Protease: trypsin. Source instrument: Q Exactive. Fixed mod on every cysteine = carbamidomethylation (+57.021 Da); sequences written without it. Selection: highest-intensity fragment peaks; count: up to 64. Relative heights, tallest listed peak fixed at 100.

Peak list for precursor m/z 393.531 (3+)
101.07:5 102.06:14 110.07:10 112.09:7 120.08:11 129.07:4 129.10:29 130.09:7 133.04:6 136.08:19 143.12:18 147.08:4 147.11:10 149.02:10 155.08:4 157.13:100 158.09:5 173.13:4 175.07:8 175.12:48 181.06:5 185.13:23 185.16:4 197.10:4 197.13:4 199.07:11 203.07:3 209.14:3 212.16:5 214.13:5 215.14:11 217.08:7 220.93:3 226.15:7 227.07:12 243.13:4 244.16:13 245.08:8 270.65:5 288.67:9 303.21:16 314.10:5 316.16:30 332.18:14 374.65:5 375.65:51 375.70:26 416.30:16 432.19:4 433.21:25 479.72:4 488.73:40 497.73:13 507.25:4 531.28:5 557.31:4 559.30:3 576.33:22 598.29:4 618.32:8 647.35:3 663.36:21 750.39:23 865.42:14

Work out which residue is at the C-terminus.
R, that is, arginine.

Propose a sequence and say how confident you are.
ALEDSSCLKR
Estimated confidence: very strong
Could also be: none found

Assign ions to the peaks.
a2 (157.13); y1 (175.12); y8-H2O^2+ (488.73); y6^2+ (375.70); y7^2+ (433.21); b2 (185.13); y6 (750.39); y4 (576.33); y5 (663.36); y3 (416.30); y2 (303.21); y7 (865.42); y5^2+ (332.18); Imm-E (102.06); y8^2+ (497.73); internal ED-H2O (227.07); internal LE-CO (215.14); y4^2+ (288.67); internal ED (245.08); internal SS (175.07); internal ED-CO (217.08); Imm-R-NH3 (112.09); Imm-C(cam) (133.04); y1-NH3 (158.09); internal SS-CO (147.08); internal LE (243.13); internal DS (203.07); y4-NH3 (559.30)